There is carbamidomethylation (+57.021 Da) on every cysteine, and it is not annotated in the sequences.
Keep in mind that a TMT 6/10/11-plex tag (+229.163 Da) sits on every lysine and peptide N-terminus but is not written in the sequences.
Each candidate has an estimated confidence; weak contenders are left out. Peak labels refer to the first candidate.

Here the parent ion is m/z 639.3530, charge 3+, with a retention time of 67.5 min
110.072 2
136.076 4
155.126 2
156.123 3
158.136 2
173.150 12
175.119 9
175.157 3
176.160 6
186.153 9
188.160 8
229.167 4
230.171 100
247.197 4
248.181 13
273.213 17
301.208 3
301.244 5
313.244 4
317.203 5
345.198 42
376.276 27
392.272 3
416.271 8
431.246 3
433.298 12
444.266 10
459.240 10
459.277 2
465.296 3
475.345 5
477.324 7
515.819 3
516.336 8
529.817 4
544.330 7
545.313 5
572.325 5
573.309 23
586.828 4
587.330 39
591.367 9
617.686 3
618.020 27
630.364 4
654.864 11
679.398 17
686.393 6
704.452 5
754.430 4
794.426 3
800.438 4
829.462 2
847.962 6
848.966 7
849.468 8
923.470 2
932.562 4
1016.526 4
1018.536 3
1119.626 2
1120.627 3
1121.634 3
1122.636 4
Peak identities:
mz,ion
136.076,imm Y
230.171,whole tag
317.203,a1
345.198,b1
376.276,y1
416.271,y2-NH3
431.246,a2
433.298,y2
459.240,b2
465.296,b4++
516.336,y3-CH4SO
529.817,b5++
544.330,a3
572.325,b3
587.330,b6++
618.020,p-CH4SO+++
679.398,y4-CH4SO
794.426,y5-CH4SO
923.470,y6-CH4SO
Proposed peptides: {"DNIKEDYM[+15.9949]GK": "confident"}
Calculated mass: 1915.0329 Da; Error: +2.2 ppm; Matched intensity: 56%; Backbone bonds with an ion: 8 of 9

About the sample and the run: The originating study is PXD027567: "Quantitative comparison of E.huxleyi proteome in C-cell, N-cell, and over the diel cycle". The sample derives from Emiliania huxleyi. The digesting enzyme was trypsin. Mass spectrometer Q Exactive HF, fragmentation HCD.